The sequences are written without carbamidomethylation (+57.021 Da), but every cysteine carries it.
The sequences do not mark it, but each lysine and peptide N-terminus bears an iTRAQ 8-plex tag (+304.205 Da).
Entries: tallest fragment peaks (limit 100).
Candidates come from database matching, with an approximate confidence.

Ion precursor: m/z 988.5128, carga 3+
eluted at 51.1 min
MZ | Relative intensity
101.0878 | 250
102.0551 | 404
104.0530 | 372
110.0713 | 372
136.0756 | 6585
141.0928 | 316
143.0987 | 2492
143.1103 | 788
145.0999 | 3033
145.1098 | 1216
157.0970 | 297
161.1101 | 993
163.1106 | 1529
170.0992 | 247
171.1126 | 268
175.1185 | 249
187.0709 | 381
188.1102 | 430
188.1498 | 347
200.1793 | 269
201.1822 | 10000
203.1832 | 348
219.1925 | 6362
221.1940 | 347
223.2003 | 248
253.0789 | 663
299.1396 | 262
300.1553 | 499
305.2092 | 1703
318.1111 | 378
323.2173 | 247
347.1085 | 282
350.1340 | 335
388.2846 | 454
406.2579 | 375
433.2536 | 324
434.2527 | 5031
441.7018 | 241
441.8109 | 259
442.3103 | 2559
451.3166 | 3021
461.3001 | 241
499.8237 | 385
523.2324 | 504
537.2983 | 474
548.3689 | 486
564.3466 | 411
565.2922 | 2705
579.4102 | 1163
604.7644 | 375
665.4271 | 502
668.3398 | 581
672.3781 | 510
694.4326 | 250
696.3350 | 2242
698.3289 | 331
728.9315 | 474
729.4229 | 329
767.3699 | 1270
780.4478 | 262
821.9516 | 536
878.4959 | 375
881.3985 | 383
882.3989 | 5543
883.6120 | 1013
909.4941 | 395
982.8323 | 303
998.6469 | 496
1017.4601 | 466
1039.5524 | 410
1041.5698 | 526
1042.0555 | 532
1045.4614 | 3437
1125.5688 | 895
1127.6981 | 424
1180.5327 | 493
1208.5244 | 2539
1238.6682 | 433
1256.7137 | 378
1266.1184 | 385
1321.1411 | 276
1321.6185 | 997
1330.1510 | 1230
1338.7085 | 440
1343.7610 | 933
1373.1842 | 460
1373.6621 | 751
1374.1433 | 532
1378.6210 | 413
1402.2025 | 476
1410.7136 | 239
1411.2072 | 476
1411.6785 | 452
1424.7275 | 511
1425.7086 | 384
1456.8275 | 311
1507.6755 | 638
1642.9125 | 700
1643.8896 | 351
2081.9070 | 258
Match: EMMADYYLGELSEEDKK [99%]
Formula: C109[13C]21H207N28[15N]3O42S2 | Calculated monoisotopic mass: 2962.5072 Da | Share of listed intensity explained: 53% | Bonds covered: 16 of 16 | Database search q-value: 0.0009 | Protein: Putative cytochrome B5 (C7M84_003424, A0A423TN72) | Residues: 18-34 | Measured neutral mass: 2962.517 Da | Order not shown by the fragments: none
Labelled peaks:
136.0756,imm(Y)
882.3989,b5
434.2527,b1
1045.4614,b6
451.3166,y1
565.2922,b2
442.3103,y2²⁺
1208.5244,b7
696.3350,b3
305.2092,tag ion
767.3699,b4
883.6120,y2
1321.6185,b8
1343.7610,y6
1125.5688,y14-H2O²⁺
1642.9125,y9
1507.6755,b10
668.3398,a3
821.9516,y9²⁺
1041.5698,y12²⁺
672.3781,y6²⁺
300.1553,internal-LGE
998.6469,y3
1180.5327,a7
537.2983,a2
728.9315,y7²⁺
1017.4601,a6
1127.6981,y4
1378.6210,b9
564.3466,y4²⁺
102.0551,imm(E)
499.8237,y3²⁺
187.0709,internal-AD
1256.7137,y5
318.1111,internal-MAD
878.4959,y10²⁺
406.2579,a1
104.0530,imm(M)
350.1340,internal-ADY
1456.8275,y7
982.8323,parent-NH3³⁺
171.1126,internal-LG

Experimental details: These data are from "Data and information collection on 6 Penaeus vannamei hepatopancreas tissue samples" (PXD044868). The biological source of the sample is Penaeus vannamei. Sample details: material: hepatopancreas; treatment: white spot syndrome virus infection; time: 12 h post infection. The digestion used trypsin. Note that the instrument was Q Exactive HF.